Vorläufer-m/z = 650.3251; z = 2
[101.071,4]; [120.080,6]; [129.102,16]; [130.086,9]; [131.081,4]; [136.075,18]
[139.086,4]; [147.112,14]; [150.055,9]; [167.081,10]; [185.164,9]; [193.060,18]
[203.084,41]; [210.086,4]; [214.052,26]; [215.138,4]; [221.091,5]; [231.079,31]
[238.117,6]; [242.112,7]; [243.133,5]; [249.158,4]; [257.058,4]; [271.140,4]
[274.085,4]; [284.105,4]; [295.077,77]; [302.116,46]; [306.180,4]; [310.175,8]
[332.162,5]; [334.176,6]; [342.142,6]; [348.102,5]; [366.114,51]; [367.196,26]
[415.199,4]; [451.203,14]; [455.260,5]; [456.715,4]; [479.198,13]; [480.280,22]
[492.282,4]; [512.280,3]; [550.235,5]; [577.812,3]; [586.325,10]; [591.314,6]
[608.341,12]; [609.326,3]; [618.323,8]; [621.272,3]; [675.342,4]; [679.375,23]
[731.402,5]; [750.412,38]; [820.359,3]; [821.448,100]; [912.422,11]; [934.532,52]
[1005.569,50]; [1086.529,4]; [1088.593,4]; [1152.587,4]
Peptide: M[Oxidation]M[Oxidation]AIAAAQLGYK
Confidence: 99%
Elemental formula: C56H94N14O17S2; Calculated monoisotopic mass: 1298.6363 Da; Error: -0.5 ppm; Backbone bonds with an ion: 10 of 11; Protein: Bifunctional purine synthesis protein purC/E (purC/E, Q54QE4); Location: 643-654; Organism: Dictyostelium discoideum; Stretches of unproven order: none
Peak assignments: 101.071 = immonium Q; 129.102 = y1-H2O; 130.086 = y1-NH3; 136.075 = immonium Y; 147.112 = y1; 221.091 = int(GY); 231.079 = b2-CH4SO; 271.140 = int(AAQ); 295.077 = b2; 302.116 = b3-CH4SO; 310.175 = y2; 332.162 = int(M[Oxidation]AI); 334.176 = int(LGY); 348.102 = b3-H2O; 366.114 = b3; 367.196 = y3; 415.199 = b4-CH4SO; 451.203 = a4; 479.198 = b4; 480.280 = y4; 550.235 = b5; 591.314 = y5-NH3; 608.341 = y5; 618.323 = precursor-CH4SO++; 621.272 = b6; 679.375 = y6; 750.412 = y7; 820.359 = b8; 821.448 = y8; 934.532 = y9; 1005.569 = y10

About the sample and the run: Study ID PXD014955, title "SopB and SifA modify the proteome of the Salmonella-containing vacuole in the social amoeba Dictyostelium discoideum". The study's record names Dictyostelium discoideum and Salmonella enterica subsp. enterica serovar Typhimurium str. 14028S. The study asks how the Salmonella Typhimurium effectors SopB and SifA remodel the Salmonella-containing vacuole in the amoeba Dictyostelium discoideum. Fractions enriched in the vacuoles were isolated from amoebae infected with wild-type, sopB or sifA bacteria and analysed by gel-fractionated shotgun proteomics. Recorded for this sample: fraction: gel slice 3. The digestion used trypsin. MS instrument: Q Exactive | fragmentation: HCD.